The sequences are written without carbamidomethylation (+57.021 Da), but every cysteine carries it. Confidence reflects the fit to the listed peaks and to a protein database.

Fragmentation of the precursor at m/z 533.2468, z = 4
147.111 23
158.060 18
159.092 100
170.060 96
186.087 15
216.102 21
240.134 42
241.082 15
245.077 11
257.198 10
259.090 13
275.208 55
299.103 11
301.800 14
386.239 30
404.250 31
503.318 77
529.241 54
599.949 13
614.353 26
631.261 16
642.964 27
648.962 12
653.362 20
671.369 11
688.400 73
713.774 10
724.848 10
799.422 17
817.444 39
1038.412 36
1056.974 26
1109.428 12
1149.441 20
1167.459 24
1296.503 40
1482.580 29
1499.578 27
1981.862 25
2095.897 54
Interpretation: WEETHKEDEEEGQVEKK
Est. probability: 90%
Calculated monoisotopic mass: 2128.9549 Da | Intensity explained: 52% | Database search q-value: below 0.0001 | Protein: Uncharacterized protein (SMACR_09191, A0A8S8ZWD1) | Protein's organism: Sordaria macrospora | Precursor neutral mass: 2128.958 Da
Assigned peaks: y1 = 147.111, W immonium = 159.092, int. GQ = 186.087, int. EE-H2O = 241.082, int. ED = 245.077, y2-H2O = 257.198, int. EE = 259.090, y2 = 275.208, y3-H2O = 386.239, y3 = 404.250, y4 = 503.318, y5-NH3 = 614.353, y6-NH3 = 671.369, y6 = 688.400, y7 = 817.444, b8-NH3 = 1038.412, b9-NH3 = 1167.459, b10-NH3 = 1296.503

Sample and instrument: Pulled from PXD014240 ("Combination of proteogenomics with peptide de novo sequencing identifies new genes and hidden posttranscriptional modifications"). The analysed material came from Sordaria macrospora. Proteolysis was carried out with trypsin.